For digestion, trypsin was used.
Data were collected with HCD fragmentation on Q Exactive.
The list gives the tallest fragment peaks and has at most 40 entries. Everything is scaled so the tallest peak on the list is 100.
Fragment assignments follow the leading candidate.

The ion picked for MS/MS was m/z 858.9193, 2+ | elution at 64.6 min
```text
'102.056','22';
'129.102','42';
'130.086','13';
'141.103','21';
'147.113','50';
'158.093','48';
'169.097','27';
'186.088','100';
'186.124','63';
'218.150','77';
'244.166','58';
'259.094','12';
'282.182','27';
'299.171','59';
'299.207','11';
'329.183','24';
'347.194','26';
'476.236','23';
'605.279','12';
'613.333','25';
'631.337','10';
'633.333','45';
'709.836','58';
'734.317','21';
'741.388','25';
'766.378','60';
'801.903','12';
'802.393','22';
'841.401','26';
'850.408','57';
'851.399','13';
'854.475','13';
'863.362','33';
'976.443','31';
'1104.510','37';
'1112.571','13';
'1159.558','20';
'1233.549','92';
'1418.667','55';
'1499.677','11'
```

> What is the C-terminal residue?
K (lysine).

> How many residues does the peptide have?
The peptide is 14 residues long.

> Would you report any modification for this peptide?
Yes. Reportable: carbamidomethylation on K4.

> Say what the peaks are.
y1 at 147.113 | y2 at 218.150 | y3 at 347.194 | y4 at 476.236 | y5 at 605.279 | y6 at 734.317 | y7 at 863.362 | y8 at 976.443 | y9 at 1104.510 | y10 at 1233.549 | y11 at 1418.667 | y11(2+) at 709.836 | y12(2+) at 766.378 | y13(2+) at 801.903 | b2 at 186.088 | b3 at 299.171 | b5 at 613.333 | b6 at 741.388 | b7 at 854.475 | b9 at 1112.571 | b12 at 1499.677 | y1-H2O at 129.102 | y1-NH3 at 130.086 | y3-H2O at 329.183 | a2 at 158.093 | prec-NH3(2+) at 850.408 | int EE at 259.094 | int LK(cam) at 299.207 | imm E at 102.056

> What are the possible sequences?
NALK(cam)EQLEEEEEAK, fairly confident

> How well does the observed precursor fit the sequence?
The calculated m/z comes out at 858.9180, for an error of +1.6 ppm.